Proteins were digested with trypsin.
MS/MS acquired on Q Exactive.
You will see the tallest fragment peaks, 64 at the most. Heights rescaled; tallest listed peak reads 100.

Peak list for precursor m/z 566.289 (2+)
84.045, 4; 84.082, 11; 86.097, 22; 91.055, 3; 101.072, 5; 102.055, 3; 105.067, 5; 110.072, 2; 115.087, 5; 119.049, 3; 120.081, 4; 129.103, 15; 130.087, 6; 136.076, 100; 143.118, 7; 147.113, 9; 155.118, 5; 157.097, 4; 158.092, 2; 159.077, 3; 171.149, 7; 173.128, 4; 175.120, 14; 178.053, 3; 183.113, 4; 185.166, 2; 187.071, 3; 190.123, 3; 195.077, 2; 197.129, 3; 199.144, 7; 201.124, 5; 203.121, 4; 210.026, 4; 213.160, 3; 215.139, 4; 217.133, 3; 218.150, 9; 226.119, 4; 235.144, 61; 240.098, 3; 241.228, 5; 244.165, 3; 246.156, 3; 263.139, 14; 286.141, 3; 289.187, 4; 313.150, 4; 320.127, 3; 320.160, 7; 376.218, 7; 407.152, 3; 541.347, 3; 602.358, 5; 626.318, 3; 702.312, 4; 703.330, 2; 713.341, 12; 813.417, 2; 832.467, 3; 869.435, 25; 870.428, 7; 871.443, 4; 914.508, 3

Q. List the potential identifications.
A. YVGVSSYSAAK, 99%

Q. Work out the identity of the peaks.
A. 84.082 is Imm-K-17, 129.103 is y1-18, 130.087 is y1-17, 136.076 is Imm-Y, 147.113 is y1, 157.097 is internal-VG, 159.077 is internal-SA, 201.124 is y2-17, 218.150 is y2, 235.144 is a2, 263.139 is b2, 289.187 is y3, 320.160 is b3, 376.218 is y4, 626.318 is y6, 713.341 is y7, 869.435 is y9